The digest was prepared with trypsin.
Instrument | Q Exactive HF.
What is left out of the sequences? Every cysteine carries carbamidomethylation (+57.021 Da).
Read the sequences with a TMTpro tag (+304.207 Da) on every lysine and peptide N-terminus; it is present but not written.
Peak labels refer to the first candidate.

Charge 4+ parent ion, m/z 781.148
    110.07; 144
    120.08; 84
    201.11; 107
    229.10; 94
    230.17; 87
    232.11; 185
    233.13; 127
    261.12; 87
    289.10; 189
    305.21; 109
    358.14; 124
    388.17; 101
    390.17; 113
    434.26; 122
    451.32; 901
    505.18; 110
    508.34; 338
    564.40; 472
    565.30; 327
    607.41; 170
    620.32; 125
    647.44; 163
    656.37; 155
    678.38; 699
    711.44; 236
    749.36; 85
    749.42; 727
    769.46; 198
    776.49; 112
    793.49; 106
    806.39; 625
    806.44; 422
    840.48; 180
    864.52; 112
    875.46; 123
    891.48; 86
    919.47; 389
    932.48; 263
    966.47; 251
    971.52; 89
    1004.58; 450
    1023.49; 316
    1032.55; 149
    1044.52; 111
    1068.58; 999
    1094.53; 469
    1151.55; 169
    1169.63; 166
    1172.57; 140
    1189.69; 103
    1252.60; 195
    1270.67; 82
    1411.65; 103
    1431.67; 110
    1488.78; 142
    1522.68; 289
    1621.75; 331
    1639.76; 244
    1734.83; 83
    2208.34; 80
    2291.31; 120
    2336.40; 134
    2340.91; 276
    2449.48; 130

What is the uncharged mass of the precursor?
By the relation M = (m/z − 1.00728) × 4, M is 3120.563 Da.

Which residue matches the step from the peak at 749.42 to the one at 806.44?
Gap: 57.02 | Match: glycine (G) | Residue mass: 57.02

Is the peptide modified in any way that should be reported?
Yes - oxidation on M21.

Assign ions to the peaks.
201.11 (int. PM-CO), 229.10 (int. PM), 289.10 (int. CQ), 305.21 (cleaved tag), 358.14 (int. PME), 388.17 (int. CQV), 434.26 (b1), 451.32 (y1), 505.18 (int. PMEM(ox)), 564.40 (y2), 565.30 (b2), 647.44 (y3-CH4SO), 678.38 (b3), 711.44 (y3), 749.42 (b4), 776.49 (y4-CH4SO), 806.44 (b5), 840.48 (y4), 966.47 (b6), 971.52 (y5), 1004.58 (y6-CH4SO), 1023.49 (b7), 1068.58 (y6), 1094.53 (b8), 1151.55 (b9), 1169.63 (y7), 1252.60 (b10), 1270.67 (y8), 1522.68 (b12-H2O), 1621.75 (b13-H2O), 1639.76 (b13), 1734.83 (b14-H2O)

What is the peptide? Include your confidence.
EMLAGCGAGTCQVIVTTPMEM(ox)LK
Conf.: almost certain, 99%

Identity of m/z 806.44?
The peak at m/z 806.44 belongs to b5, i.e. the first 5 residues (EMLAG), charge 1+.

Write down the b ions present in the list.
b1, b2, b3, b4, b5, b6, b7, b8, b9, b10 and b13.